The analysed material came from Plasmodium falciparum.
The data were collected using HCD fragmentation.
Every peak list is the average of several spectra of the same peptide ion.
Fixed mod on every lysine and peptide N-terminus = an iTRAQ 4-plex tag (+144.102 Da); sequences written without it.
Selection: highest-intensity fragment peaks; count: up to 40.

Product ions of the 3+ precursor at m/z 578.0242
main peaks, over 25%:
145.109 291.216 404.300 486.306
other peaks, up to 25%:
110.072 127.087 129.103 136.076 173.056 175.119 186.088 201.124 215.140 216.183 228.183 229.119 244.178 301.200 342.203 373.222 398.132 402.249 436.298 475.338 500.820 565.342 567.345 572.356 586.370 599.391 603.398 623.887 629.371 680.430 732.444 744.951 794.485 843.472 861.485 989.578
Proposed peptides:
1) VELIKEEQALK [near certain, 99%]
Modified residues: only the fixed ones
Molecular formula: C70[13C]9H138N17[15N]3O22
Calculated mass: 1731.0508 Da
Matched intensity: 75%
Residues whose order the peaks leave open: none
Identified fragments: {"y1": 291.22, "intact tag": 145.11, "y2": 404.30, "b3": 486.31, "y3": 475.34, "b2": 373.22, "y7++": 567.35, "y10++": 744.95, "a1": 216.18, "b1": 244.18, "y8++": 623.89, "y9++": 680.43, "b7++": 565.34, "b8++": 629.37, "y6": 861.49, "b5++": 436.30, "b6++": 500.82, "y5": 732.44, "y4-NH3": 586.37, "y4": 603.40, "KE internal": 402.25, "b4": 599.39, "y6-H2O": 843.47, "precursor-NH3+++": 572.36}